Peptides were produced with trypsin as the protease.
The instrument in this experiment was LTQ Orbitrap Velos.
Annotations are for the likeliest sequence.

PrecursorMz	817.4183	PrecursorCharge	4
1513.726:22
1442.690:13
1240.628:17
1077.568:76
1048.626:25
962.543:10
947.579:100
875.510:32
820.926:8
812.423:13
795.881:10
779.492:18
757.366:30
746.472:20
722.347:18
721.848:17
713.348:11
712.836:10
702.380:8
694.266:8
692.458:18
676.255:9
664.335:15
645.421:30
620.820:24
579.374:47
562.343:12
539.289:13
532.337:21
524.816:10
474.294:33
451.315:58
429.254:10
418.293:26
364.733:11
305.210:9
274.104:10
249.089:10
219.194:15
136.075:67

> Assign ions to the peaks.
* 947.58 = y(6)
* 1077.57 = b(7)
* 136.08 = Imm-Y
* 451.32 = y(1)
* 579.37 = y(2)
* 474.29 = y(6)²⁺
* 875.51 = b(5)
* 645.42 = b(3)
* 418.29 = b(1)
* 1048.63 = y(7)
* 1513.73 = b(11)
* 532.34 = b(2)
* 746.47 = b(4)
* 779.49 = y(4)
* 692.46 = y(3)
* 1240.63 = b(8)
* 1442.69 = b(10)
* 562.34 = y(2)-NH3
* 249.09 = int TM[+15.9949]
* 274.10 = int SDA
* 524.82 = y(7)²⁺
* 962.54 = b(6)
* 305.21 = cleaved tag
* 820.93 = y(13)²⁺

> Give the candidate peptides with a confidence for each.
[+304.2054]-LNLTESDYSDALADSATM[+15.9949]TPASLQK[+304.2054] (prob. 0.99)

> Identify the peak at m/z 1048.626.
Ion: y(7). m/z: 1048.626. Corresponds to the last 7 residues (TPASLQK), charge 1+.